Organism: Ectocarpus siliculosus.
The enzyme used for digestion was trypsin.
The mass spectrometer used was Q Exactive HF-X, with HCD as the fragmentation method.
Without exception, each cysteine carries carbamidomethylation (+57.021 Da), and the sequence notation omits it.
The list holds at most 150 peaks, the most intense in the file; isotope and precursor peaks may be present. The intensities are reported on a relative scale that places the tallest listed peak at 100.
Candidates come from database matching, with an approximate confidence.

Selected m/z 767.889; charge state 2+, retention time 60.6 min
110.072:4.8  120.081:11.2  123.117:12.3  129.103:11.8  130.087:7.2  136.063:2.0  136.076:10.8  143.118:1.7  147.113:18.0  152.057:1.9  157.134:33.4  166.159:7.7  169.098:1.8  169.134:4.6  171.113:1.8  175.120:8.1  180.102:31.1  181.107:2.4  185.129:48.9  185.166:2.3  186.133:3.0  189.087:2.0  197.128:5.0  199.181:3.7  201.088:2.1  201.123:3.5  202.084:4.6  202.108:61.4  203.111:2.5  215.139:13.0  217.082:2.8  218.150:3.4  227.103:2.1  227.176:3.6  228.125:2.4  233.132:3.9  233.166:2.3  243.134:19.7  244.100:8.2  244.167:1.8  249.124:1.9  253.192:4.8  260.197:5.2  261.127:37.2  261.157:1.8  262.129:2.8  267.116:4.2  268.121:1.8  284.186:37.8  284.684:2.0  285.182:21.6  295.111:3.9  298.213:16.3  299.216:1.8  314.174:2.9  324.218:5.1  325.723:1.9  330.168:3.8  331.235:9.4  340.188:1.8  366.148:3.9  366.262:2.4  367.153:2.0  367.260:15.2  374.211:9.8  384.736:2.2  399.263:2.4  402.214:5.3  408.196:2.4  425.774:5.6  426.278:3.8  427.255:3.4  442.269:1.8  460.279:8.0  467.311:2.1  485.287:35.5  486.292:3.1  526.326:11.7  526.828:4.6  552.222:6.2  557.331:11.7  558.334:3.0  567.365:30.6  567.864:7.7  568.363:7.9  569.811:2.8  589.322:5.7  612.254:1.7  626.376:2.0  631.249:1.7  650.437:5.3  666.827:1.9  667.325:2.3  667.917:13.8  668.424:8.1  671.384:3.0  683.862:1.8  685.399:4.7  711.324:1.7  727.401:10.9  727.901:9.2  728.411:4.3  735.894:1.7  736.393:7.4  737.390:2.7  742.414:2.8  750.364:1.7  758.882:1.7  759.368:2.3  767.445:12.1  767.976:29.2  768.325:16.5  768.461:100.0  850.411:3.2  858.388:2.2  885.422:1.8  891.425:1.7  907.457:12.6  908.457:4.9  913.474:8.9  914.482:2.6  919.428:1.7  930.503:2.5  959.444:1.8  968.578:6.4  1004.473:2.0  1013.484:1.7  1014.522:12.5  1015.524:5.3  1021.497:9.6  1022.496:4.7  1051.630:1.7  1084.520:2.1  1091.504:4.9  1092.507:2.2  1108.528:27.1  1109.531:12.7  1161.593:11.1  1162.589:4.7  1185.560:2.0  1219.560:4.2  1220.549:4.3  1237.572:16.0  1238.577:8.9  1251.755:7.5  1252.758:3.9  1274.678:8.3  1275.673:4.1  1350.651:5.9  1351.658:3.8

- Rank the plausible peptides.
  ALLESNGNFEEAIK
Posterior probability: 99%

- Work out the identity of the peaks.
  - 185.129: b2
- 157.134: a2
- 1108.528: y10
- 147.113: y1
- 298.213: b3
- 1237.572: y11
- 1109.531: y10 M+1
- 907.457: y8
- 129.103: y1-H2O
- 120.081: Imm-F
- 1021.497: y9
- 331.235: y3
- 1238.577: y11 M+1
- 460.279: y4
- 736.393: y6
- 130.087: y1-NH3
- 1350.651: y12
- 589.322: y5
- 260.197: y2
- 908.457: y8 M+1
- 1091.504: y10-NH3
- 1022.496: y9 M+1
- 1220.549: y11-NH3
- 1219.560: y11-H2O
- 1351.658: y12 M+1
- 330.168: int LES
- 427.255: b4
- 186.133: b2 M+1
- 314.174: int EAI
- 737.390: y6 M+1
- 399.263: a4
- 667.325: y12-NH3²⁺
- 1092.507: y10-NH3 M+1
- 1004.473: y9-NH3
- 666.827: y12-H2O²⁺
- 299.216: b3 M+1
- 442.269: y4-H2O
- 758.882: parent-H2O²⁺